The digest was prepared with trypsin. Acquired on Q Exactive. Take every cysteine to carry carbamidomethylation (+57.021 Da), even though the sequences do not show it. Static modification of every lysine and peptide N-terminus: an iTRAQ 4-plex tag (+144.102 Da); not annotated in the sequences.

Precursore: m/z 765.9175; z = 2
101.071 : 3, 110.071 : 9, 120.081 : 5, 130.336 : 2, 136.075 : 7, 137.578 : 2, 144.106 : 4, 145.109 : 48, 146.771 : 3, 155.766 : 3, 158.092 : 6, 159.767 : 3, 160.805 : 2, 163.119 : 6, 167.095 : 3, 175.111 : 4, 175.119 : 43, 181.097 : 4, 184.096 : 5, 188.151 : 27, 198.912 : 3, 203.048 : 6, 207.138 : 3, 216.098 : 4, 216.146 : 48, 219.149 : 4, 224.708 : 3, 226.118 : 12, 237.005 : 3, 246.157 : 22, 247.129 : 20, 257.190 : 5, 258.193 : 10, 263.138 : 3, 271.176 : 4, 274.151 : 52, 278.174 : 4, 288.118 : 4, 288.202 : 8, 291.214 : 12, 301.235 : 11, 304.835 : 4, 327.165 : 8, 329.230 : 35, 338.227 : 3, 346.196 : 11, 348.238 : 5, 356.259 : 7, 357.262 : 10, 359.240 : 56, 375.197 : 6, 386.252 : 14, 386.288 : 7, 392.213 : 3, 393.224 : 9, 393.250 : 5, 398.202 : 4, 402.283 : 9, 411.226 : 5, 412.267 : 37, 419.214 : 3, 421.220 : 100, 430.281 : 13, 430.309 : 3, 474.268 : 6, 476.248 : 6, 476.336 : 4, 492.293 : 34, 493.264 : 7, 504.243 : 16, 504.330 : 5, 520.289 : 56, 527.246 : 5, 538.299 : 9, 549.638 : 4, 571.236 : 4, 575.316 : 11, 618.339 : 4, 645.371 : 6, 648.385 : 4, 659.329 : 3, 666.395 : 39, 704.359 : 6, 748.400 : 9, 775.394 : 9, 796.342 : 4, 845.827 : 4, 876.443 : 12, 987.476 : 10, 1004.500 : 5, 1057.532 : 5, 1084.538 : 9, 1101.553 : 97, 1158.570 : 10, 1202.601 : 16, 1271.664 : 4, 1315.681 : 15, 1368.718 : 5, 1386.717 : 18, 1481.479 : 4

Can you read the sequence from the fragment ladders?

Precursor record: m/z 765.9175 | charge 2+ | neutral mass 1529.820 Da.

Reading the y ions from the C-terminus, with water plus a proton (19.018) as the start:
y1 175.119: +156.101 = R
y2 288.202: +113.083 = L/I
y3 359.240: +71.038 = A
y4 474.268: +115.028 = D
y5 575.316: +101.048 = T
y6 704.359: +129.043 = E
y7 775.394: +71.035 = A
y8 876.443: +101.049 = T
y9 1004.500: +128.057 = Q
y10 1101.553: +97.053 = P
y11 1202.601: +101.048 = T
y12 1315.681: +113.080 = L/I
The last y ion falls 215.15 short of MH+, which corresponds to A with the terminal +144.10

In the b series, reading runs from the N-terminus and begins at a proton (1.007):
b1 216.146: +215.139 = A with the terminal +144.10
b2 329.230: +113.084 = L/I
b3 430.281: +101.051 = T

The peptide that matches is ALTPQTAETDAIR, with a calculated mass of 1529.817 Da. The masses do not tell L from I, so that choice is not read from the ladders.

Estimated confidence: 99%
Labelled peaks:
immonium Q: 101.07
intact tag: 145.11
y1-NH3: 158.09
y1: 175.12
a1: 188.15
b1: 216.15
y2-NH3: 271.18
int. TDA: 288.12
y2: 288.20
a2: 301.24
int. TPQ: 327.17
b2: 329.23
y3: 359.24
int. PQTA: 398.20
a3: 402.28
b3-H2O: 412.27
b3: 430.28
y4: 474.27
int. PQTAE: 527.25
y5: 575.32
y6: 704.36
y7: 775.39
y8: 876.44
y9-NH3: 987.48
y9: 1004.50
y10: 1101.55
y11: 1202.60
y12: 1315.68